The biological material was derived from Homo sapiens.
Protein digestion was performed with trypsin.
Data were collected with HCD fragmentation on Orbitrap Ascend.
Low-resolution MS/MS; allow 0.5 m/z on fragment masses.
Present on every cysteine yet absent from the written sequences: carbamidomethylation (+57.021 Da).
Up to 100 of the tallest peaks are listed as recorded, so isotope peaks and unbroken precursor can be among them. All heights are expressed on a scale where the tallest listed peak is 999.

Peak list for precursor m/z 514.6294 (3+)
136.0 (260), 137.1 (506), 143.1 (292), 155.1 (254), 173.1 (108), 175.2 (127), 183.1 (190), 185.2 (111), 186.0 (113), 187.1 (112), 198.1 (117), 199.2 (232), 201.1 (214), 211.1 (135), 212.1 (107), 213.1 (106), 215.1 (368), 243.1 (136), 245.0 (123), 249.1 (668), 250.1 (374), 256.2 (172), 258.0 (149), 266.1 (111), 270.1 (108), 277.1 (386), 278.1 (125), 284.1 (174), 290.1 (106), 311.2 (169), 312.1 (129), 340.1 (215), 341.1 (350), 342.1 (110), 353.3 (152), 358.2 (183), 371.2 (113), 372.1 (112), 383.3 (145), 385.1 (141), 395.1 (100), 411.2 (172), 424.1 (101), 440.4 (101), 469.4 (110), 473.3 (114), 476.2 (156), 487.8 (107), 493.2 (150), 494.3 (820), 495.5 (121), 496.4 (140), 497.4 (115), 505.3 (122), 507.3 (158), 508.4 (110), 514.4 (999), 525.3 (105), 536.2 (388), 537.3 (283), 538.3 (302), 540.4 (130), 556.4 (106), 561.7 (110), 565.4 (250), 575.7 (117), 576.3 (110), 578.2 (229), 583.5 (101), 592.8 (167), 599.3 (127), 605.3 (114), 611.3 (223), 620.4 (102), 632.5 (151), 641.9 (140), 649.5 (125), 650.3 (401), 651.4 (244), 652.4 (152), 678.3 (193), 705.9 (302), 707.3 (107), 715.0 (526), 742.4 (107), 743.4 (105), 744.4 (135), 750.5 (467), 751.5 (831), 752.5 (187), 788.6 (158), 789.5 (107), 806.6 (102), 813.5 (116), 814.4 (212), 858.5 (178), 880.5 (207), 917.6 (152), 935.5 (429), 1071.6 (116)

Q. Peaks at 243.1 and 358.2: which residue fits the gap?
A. The observed gap, 115.1, agrees with the residue mass of aspartate (D), 115.0.

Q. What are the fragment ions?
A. [(137.1, "y1-H2O"), (155.1, "y1"), (215.1, "a2"), (243.1, "b2"), (284.1, "y2"), (340.1, "y6(2+) or b3-H2O"), (358.2, "b3"), (494.3, "y4"), (536.2, "y9(2+)"), (565.4, "y5"), (592.8, "y10(2+)"), (650.3, "y11(2+)"), (678.3, "y6"), (715.0, "y12(2+)"), (806.6, "y7"), (935.5, "y8"), (1071.6, "y9")]

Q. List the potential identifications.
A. LEDLK(+8)EQLAPLEK(+8)
Posterior probability: 0.99
Close rivals: none close

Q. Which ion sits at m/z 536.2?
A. The peak at m/z 536.2 comes from y9(2+), that is, the last 9 residues (KEQLAPLEK), charge 2+.